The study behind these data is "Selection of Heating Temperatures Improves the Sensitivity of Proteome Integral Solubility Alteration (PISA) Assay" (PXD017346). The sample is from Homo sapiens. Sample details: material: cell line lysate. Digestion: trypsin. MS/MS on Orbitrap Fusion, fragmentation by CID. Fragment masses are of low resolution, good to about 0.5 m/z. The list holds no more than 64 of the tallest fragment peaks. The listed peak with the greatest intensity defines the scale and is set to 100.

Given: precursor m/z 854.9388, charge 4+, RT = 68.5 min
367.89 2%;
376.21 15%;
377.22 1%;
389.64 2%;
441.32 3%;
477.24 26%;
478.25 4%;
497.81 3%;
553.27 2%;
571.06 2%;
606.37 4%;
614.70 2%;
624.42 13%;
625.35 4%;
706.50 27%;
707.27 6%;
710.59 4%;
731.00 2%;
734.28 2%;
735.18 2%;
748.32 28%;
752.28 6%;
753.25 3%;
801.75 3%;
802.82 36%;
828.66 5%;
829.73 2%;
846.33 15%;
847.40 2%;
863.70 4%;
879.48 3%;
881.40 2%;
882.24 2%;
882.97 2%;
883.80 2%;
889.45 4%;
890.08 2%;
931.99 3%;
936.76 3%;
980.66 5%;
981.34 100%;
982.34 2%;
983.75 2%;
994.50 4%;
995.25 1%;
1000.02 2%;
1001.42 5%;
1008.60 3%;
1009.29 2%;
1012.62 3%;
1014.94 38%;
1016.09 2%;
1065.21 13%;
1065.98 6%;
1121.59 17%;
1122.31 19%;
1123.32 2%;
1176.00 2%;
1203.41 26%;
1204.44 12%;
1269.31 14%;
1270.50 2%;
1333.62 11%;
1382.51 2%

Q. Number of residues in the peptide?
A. The peptide has 25 residues.

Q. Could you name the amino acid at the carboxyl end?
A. K = lysine.

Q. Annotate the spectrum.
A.
376.21,y1
377.22,y1 isotope
441.32,y5^2+
477.24,y2
478.25,y2 isotope
606.37,y3-H2O
624.42,y3
625.35,y3 isotope
706.50,b11^2+ or b4
752.28,y4
753.25,y4 isotope
828.66,b13^2+
936.76,b15^2+
1012.62,y6
1065.21,b17^2+
1121.59,b18^2+
1203.41,b19^2+
1333.62,b21^2+

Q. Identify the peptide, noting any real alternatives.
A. (tmt)-MFPTIGDVHLAPFTDEQLYMEQFTK(tmt) - 0.99

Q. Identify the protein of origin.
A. Histone-arginine methyltransferase CARM1 (CARM1, Q86X55), residues 285 to 309.

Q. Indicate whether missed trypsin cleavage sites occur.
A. No missed cleavages.